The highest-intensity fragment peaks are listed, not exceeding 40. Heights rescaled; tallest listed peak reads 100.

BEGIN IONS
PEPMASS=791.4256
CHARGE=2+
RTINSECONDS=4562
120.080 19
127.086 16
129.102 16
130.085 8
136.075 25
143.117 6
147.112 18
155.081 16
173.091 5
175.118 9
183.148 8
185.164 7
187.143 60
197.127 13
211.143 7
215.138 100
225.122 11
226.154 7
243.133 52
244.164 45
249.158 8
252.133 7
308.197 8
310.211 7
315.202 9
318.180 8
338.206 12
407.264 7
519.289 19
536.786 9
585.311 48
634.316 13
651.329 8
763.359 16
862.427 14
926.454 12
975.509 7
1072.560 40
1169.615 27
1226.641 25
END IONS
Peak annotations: 147.112 y1 +K, 244.164 y2 +P, 315.202 y3 +A, 519.289 y5 +GF, 634.316 y6 +N[Deamidated], 763.359 y7 +E, 862.427 y8 +V, 975.509 y9 +L, 1072.560 y10 +P, 536.786 y10^2+, 1169.615 y11 +P, 585.311 y11^2+, 1226.641 y12 +G, 243.133 b2 +EL, 129.102 y1-18, 130.085 y1-17, 226.154 y2-18, 225.122 b2-18, 338.206 b3-18, 215.138 a2, 127.086 internal GP-28, 155.081 internal GP, 183.148 internal PL-28, 211.143 internal PL, 252.133 internal GPP, 308.197 internal PPL, 310.211 internal PLV, 407.264 internal PPLV, 651.329 internal PPLVEN[Deamidated], 120.080 F immonium
Ranked matches:
1. ELLGPPLVEN[Deamidated]GFAPK (prob. 0.99)
PTMs: deamidation on N10
Calculated mass: 1580.8450 Da
Share of listed intensity explained: 80%
Bonds covered: 12 of 14
Source protein: E3 SUMO-protein ligase RanBP2 (Ranbp2, Q9ERU9)
Organism: Mus musculus
Order not fixed by the main ion series: E1-L2, G11-F12

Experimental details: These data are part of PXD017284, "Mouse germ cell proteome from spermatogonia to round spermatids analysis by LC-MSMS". The biological source of the sample is Mus musculus. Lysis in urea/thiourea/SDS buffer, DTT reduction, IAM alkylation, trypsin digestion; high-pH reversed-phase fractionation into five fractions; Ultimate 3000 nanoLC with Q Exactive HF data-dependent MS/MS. The sample: material: male germ cells; fraction: fraction 1. The enzyme used for digestion was trypsin. Setup: Q Exactive HF, HCD.